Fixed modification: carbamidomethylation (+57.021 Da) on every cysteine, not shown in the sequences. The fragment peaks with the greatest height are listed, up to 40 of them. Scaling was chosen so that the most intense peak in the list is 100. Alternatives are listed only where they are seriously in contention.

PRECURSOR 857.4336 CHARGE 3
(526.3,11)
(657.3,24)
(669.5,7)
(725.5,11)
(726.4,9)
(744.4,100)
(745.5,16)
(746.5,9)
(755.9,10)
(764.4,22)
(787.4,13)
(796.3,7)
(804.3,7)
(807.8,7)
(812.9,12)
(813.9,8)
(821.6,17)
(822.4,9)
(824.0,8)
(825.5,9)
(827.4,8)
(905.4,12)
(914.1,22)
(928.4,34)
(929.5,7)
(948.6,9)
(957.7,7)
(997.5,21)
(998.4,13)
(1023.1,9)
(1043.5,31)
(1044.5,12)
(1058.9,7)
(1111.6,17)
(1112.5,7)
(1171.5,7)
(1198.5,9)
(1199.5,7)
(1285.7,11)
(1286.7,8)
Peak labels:
526.3 b4
657.3 y6
744.4 y7
745.5 y7 isotope
764.4 b14++
787.4 y15++
812.9 b15-H2O++
825.5 b7
905.4 b17-NH3++ or b17-H2O++
914.1 b17++
928.4 y9
929.5 y9 isotope
948.6 b18-H2O++
957.7 b18++
997.5 b9
998.4 b9 isotope
1023.1 y20++
1043.5 y10
1044.5 y10 isotope
1111.6 b10
1112.5 b10 isotope
1171.5 y11
1198.5 b11
1285.7 y12 or b12
Putative peptide: VLFR[Label:13C(6)15N(4)]PSDTANSSNQDALSSNTSLK[Label:13C(6)15N(2)]
Match probability: 90%
Modified residues: a heavy SILAC label on R4 and a heavy SILAC label on K24
Molecular formula: C94[13C]12H174N26[15N]6O41
Calculated monoisotopic mass: 2569.2739 Da
Precursor error: +2.0 ppm
Cleavages seen: 10 of 23
From protein: ER membrane protein complex subunit 5 (MMGT1, Q8N4V1)
Protein positions: 99-122
Observed mass: 2569.279 Da

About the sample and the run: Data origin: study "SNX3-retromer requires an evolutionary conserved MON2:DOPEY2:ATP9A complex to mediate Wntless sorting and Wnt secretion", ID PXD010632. This one is from Homo sapiens. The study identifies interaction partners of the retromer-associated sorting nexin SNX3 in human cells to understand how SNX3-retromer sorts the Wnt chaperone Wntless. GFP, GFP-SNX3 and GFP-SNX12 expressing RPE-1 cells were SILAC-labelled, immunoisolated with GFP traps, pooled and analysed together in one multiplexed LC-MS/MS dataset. Experimental condition: strain: RPE-1; material: cell lysate; extract: GFP nanotrap immunoprecipitation; silac channels: GFP (light), GFP-SNX3 (medium), GFP-SNX12 (heavy). Proteins were digested with trypsin. Instrument: LTQ Orbitrap Velos (fragmentation by CID). Fragment masses are of low resolution, good to about 0.5 m/z.